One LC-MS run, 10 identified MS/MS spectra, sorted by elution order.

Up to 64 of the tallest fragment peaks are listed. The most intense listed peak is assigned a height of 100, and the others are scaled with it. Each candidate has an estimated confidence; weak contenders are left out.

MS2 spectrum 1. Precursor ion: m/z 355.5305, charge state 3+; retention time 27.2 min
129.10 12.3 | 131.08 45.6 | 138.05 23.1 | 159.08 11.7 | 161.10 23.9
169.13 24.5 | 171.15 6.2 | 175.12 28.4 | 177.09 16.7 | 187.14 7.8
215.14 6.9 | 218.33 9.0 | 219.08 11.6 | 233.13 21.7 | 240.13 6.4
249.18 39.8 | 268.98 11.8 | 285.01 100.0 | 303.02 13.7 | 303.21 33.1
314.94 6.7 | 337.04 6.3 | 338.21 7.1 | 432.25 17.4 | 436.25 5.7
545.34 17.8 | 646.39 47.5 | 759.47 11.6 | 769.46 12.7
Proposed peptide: SAM[Oxidation]ITIEKR (confidence 99%)
Measured neutral mass: 1063.570 Da | Residues the ladder does not order: S1-A2
Marked peaks:
* 646.39 = y5
* 131.08 = a2
* 303.21 = y2
* 175.12 = y1
* 545.34 = y4
* 432.25 = y3
* 159.08 = b2
* 759.47 = y6

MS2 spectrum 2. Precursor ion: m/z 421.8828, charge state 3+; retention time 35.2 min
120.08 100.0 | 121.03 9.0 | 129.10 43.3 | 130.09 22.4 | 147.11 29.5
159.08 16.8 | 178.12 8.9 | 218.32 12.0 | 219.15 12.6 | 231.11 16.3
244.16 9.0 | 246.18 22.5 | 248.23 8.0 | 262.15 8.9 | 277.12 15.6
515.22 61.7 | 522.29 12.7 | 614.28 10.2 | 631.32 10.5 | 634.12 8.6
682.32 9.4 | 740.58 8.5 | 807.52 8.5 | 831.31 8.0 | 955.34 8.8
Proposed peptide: ADRGDVQFEVK (confidence 99%)
Measured neutral mass: 1262.627 Da | Residues the ladder does not order: A1-D5, F8-E9
Marked peaks:
* 120.08 = immonium F
* 515.22 = b5
* 129.10 = y1-H2O
* 147.11 = y1
* 246.18 = y2
* 130.09 = y1-NH3
* 159.08 = a2
* 277.12 = int FE
* 522.29 = y4
* 614.28 = b6

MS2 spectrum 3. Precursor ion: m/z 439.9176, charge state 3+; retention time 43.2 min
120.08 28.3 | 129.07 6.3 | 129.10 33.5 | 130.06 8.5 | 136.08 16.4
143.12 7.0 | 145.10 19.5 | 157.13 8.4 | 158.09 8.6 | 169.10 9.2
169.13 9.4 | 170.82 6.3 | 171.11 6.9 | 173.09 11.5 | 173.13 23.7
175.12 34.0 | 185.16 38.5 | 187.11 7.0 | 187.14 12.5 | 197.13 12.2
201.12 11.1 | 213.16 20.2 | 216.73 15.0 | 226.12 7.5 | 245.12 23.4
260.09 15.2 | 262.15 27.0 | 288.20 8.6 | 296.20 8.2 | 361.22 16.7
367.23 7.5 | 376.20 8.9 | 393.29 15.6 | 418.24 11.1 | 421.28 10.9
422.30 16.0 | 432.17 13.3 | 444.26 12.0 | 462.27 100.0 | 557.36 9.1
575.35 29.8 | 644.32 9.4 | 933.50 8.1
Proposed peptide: LVTASGDVITVSR (confidence 99%)
Measured neutral mass: 1316.731 Da | Residues the ladder does not order: L1-V2, T3-A4, S5-D7
Marked peaks:
* 462.27 = y4
* 185.16 = a2
* 175.12 = y1
* 575.35 = y5
* 262.15 = y2
* 173.13 = int VT-CO
* 245.12 = y2-NH3
* 213.16 = b2
* 145.10 = int TA-CO
* 361.22 = y3
* 260.09 = int SGD
* 444.26 = y4-H2O
* 173.09 = int TA
* 201.12 = int VT
* 644.32 = b7
* 169.10 = int VS-H2O
* 158.09 = y1-NH3
* 296.20 = b3-H2O
* 933.50 = y9
* 367.23 = b4-H2O
* 187.11 = int VS

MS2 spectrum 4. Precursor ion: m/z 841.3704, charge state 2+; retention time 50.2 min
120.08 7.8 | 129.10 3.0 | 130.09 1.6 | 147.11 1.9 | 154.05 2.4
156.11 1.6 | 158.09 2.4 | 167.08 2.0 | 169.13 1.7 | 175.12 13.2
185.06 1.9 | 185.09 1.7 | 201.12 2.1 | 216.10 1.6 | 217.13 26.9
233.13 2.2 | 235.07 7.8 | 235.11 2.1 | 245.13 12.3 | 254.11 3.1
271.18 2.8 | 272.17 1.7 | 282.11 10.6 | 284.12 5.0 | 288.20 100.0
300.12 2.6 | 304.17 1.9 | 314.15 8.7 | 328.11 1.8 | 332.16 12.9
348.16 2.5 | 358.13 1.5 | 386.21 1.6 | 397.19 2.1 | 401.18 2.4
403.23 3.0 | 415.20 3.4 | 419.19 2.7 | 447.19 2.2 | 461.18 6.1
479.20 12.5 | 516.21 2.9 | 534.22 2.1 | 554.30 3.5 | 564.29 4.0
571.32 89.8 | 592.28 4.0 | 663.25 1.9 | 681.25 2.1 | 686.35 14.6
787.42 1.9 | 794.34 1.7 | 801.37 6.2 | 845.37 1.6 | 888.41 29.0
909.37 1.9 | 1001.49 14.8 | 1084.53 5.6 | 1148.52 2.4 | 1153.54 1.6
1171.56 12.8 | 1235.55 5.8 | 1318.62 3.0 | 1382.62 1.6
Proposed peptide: DSPFSM[Oxidation]ISDDPADIR (confidence 99%)
Measured neutral mass: 1680.726 Da | Residues the ladder does not order: D1-P3, P11-A12
Marked peaks:
* 288.20 = y2
* 571.32 = y5
* 888.41 = y8
* 217.13 = int PF-CO
* 1001.49 = y9
* 686.35 = y6
* 175.12 = y1
* 332.16 = int SPF
* 1171.56 = y11-CH4SO
* 479.20 = int PFSM[Oxidation]
* 245.13 = int PF
* 282.11 = b3-H2O
* 314.15 = int SPF-H2O
* 120.08 = immonium F
* 235.07 = int SM[Oxidation]
* 801.37 = y7
* 1235.55 = y11
* 1084.53 = y10-CH4SO
* 284.12 = int DPA
* 592.28 = int PFSM[Oxidation]I
* 554.30 = y5-NH3
* 1318.62 = y12-CH4SO
* 403.23 = y3
* 516.21 = b5-H2O
* 271.18 = y2-NH3
* 419.19 = a4
* 300.12 = b3
* 348.16 = int SM[Oxidation]I
* 1148.52 = y10
* 158.09 = y1-NH3
* 447.19 = b4
* 201.12 = int IS
* 235.11 = int FS
* 681.25 = b6
* 534.22 = b5
* 167.08 = int SP-H2O
* 185.06 = b2-H2O
* 663.25 = b6-H2O
* 328.11 = int DDP
* 794.34 = b7
* 185.09 = int SP
* 1382.62 = y12
* 386.21 = y3-NH3

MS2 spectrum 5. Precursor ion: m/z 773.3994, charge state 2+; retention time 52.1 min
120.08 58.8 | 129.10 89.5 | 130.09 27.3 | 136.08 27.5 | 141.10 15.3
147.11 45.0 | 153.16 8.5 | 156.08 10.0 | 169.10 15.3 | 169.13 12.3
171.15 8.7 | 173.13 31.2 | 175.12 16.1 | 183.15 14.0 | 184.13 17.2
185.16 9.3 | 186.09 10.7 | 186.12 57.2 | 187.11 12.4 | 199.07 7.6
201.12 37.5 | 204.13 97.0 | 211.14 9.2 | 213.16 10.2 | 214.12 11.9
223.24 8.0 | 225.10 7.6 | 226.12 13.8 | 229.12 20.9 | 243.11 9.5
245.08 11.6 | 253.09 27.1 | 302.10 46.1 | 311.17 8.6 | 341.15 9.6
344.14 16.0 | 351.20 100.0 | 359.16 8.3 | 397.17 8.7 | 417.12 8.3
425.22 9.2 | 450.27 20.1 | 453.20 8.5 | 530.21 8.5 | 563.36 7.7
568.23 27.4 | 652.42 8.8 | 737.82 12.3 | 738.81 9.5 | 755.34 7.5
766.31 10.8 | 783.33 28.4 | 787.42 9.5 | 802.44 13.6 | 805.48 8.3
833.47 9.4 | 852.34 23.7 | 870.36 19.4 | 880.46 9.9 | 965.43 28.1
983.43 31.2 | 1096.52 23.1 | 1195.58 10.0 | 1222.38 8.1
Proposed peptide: SLDHDNTSLLVFGK (confidence 99%)
Measured neutral mass: 1544.784 Da | Residues the ladder does not order: S1-L2, D3-H4, N6-T7
Marked peaks:
* 351.20 = y3
* 204.13 = y2
* 129.10 = y1-H2O
* 120.08 = immonium F
* 186.12 = y2-H2O
* 147.11 = y1
* 201.12 = b2
* 983.43 = b9
* 173.13 = a2
* 783.33 = b7
* 965.43 = b9-H2O
* 568.23 = b5
* 130.09 = y1-NH3
* 253.09 = int DH
* 852.34 = b8-H2O
* 1096.52 = b10
* 229.12 = int LD
* 450.27 = y4
* 870.36 = b8
* 187.11 = y2-NH3
* 766.31 = b7-NH3
* 213.16 = int LV
* 1195.58 = b11
* 185.16 = int LV-CO
* 425.22 = a4
* 453.20 = b4
* 563.36 = y5
* 225.10 = int DH-CO

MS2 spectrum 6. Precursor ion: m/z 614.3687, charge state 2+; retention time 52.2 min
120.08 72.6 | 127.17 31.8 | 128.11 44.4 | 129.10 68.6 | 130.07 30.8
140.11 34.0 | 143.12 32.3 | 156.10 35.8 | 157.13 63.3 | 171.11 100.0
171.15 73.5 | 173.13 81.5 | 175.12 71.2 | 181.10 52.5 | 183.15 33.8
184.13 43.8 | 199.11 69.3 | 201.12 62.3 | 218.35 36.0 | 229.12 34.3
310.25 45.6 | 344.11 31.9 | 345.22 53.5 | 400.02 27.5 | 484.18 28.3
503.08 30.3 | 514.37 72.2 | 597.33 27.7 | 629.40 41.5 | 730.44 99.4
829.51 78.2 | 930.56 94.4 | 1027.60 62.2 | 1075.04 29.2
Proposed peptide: VTPTVTDIIIR (confidence 99%)
Measured neutral mass: 1226.723 Da | Residues the ladder does not order: V1-T2
Marked peaks:
* 730.44 = y6
* 930.56 = y8
* 173.13 = a2
* 829.51 = y7
* 514.37 = y4
* 175.12 = y1
* 201.12 = b2
* 1027.60 = y9
* 629.40 = y5

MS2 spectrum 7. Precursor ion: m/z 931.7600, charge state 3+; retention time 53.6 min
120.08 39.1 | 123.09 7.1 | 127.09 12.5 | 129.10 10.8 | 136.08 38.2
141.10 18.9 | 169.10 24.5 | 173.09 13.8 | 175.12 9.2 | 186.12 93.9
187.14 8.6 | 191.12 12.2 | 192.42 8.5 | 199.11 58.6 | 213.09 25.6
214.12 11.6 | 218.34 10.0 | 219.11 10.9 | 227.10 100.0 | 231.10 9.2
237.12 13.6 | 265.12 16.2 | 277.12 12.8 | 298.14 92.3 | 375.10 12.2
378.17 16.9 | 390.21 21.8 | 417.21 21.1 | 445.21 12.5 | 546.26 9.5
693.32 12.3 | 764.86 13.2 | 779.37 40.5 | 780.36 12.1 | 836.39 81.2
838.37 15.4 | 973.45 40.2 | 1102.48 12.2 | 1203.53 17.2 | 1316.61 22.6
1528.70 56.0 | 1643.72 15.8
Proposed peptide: NVPEAFETYVDPDLTEHGPYEQSR (confidence 90%)
Measured neutral mass: 2792.258 Da | Residues the ladder does not order: N1-V2, P3-V10, P12-D13, P19-E21, Q22-S23
Marked peaks:
* 227.10 = int PE
* 186.12 = a2
* 298.14 = int PEA
* 836.39 = y7
* 199.11 = int PE-CO
* 1528.70 = y13
* 779.37 = y6
* 973.45 = y8
* 120.08 = immonium F
* 136.08 = immonium Y
* 213.09 = int DP
* 1316.61 = y11
* 390.21 = y3
* 1203.53 = y10
* 378.17 = int FET
* 265.12 = int TY
* 1643.72 = y14
* 237.12 = int TY-CO
* 764.86 = y13 2+
* 277.12 = int FE
* 445.21 = int PEAF
* 693.32 = int PDLTEH
* 191.12 = int AF-CO
* 1102.48 = y9
* 214.12 = b2
* 219.11 = int AF
* 175.12 = y1
* 231.10 = int ET

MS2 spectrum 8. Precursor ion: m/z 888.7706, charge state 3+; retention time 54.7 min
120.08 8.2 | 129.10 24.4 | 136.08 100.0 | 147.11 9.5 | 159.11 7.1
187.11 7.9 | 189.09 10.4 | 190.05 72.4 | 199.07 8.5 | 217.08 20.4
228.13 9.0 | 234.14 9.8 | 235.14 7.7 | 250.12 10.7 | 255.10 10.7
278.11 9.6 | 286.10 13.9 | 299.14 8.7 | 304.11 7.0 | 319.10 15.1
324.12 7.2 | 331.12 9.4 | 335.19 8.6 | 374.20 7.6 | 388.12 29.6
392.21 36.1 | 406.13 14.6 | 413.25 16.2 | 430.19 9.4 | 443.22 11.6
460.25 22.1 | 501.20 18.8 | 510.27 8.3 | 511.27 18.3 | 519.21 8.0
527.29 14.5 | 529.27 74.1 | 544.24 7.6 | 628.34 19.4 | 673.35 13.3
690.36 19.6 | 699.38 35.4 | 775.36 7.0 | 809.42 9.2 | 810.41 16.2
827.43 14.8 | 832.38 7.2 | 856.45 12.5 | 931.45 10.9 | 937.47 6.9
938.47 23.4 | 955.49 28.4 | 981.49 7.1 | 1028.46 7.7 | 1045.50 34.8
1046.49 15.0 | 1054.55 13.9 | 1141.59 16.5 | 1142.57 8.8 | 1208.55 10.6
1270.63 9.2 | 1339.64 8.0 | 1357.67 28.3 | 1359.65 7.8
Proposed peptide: [Acetyl]-M[Oxidation]ESIKQGVNYVSESVQQAVHGTSK (confidence 99%)
Measured neutral mass: 2663.290 Da | Residues the ladder does not order: K5-Q6
Marked peaks:
* 136.08 = immonium Y
* 529.27 = y5
* 190.05 = b1
* 392.21 = y4
* 699.38 = y7
* 1045.50 = b9
* 388.12 = b3-H2O
* 955.49 = y9
* 1357.67 = y13
* 129.10 = y1-H2O
* 938.47 = y9-NH3
* 217.08 = int ES
* 628.34 = y6
* 501.20 = b4-H2O
* 511.27 = y5-H2O
* 1141.59 = y11
* 413.25 = int KQGV
* 810.41 = y15 2+
* 319.10 = b2
* 827.43 = y8
* 406.13 = b3
* 1054.55 = y10
* 286.10 = int SES-H2O
* 443.22 = int SVQQ
* 931.45 = b8
* 255.10 = b2-CH4SO
* 250.12 = int NY-CO
* 1208.55 = b10
* 189.09 = int TS
* 234.14 = y2
* 278.11 = int NY
* 147.11 = y1
* 809.42 = y8-H2O
* 1270.63 = y12
* 228.13 = int VQ
* 335.19 = y3
* 199.07 = int ES-H2O
* 1339.64 = y13-H2O
* 519.21 = b4
* 187.11 = int VS
* 1028.46 = b9-NH3
* 374.20 = y4-H2O
* 832.38 = b7
* 159.11 = int VS-CO
* 775.36 = b6
* 304.11 = int SES
* 937.47 = y9-H2O

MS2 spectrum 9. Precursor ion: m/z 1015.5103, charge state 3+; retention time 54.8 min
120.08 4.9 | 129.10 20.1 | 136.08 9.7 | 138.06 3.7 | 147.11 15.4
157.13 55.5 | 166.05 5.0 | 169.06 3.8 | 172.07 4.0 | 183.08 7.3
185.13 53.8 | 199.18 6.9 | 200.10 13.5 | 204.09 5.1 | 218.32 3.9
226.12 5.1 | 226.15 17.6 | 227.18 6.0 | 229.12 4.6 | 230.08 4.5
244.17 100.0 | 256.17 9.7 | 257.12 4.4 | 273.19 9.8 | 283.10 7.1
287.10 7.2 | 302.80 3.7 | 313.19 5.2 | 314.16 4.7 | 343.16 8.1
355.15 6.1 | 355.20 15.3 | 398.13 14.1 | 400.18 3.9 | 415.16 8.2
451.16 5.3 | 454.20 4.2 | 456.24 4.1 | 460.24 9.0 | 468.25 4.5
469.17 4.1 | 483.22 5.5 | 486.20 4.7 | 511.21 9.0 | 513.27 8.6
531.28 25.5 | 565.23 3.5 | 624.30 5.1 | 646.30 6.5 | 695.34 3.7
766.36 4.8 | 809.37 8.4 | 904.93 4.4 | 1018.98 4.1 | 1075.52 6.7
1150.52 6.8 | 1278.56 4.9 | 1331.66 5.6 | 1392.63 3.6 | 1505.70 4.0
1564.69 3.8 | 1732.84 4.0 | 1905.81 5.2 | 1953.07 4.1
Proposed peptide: ALAQGNDLLIIDTGDRVEGNGLYDASEPK (confidence 90%)
Measured neutral mass: 3043.509 Da | Residues the ladder does not order: A1-L2, Q4-L22, S26-E27
Marked peaks:
* 244.17 = y2
* 157.13 = a2
* 185.13 = b2
* 531.28 = y5
* 129.10 = y1-H2O
* 226.15 = y2-H2O
* 147.11 = y1
* 355.20 = y3-H2O
* 200.10 = int AQ
* 256.17 = b3
* 136.08 = immonium Y
* 460.24 = y4
* 513.27 = y5-H2O
* 809.37 = y7
* 415.16 = int QGND
* 343.16 = int NDL
* 287.10 = int GND
* 199.18 = int LL-CO
* 646.30 = y6
* 227.18 = int LL
* 313.19 = int LAQ
* 766.36 = b8-NH3
* 229.12 = int DL
* 230.08 = int ND
* 257.12 = int AQG
* 456.24 = int NDLL
* 172.07 = int GN
* 400.18 = int GNDL

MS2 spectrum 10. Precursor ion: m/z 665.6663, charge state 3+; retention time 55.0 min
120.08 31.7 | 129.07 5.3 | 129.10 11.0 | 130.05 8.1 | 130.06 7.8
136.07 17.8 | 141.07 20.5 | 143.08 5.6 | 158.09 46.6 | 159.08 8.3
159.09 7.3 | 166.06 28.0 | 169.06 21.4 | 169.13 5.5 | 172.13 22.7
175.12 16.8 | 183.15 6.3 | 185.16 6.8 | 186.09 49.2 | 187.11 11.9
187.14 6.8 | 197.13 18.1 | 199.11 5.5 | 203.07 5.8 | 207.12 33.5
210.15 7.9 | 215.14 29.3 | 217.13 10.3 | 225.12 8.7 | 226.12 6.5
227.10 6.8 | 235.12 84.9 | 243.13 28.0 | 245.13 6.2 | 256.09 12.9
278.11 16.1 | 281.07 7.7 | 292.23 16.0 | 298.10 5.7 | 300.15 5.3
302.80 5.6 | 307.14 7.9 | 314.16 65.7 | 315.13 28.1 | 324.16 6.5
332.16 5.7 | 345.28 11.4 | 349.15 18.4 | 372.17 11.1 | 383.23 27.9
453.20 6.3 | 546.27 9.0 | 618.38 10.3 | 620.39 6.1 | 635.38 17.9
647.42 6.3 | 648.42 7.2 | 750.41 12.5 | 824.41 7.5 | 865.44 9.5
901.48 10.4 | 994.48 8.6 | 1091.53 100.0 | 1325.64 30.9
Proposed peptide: NAEIEIPHPEDDFVTLR (confidence 99%)
Measured neutral mass: 1993.977 Da | Residues the ladder does not order: N1-A2, I4-I6, P7-H8, F13-L16
Marked peaks:
* 1091.53 = y9
* 186.09 = b2
* 158.09 = a2
* 120.08 = immonium F
* 1325.64 = y11
* 315.13 = b3
* 169.06 = b2-NH3
* 635.38 = y5
* 175.12 = y1
* 750.41 = y6
* 372.17 = int EIE
* 865.44 = y7
* 546.27 = y9 2+
* 994.48 = y8
* 298.10 = b3-NH3

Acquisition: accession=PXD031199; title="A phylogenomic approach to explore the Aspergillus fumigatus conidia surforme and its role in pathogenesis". Digestion: trypsin. Acquisition was done on Q Exactive HF.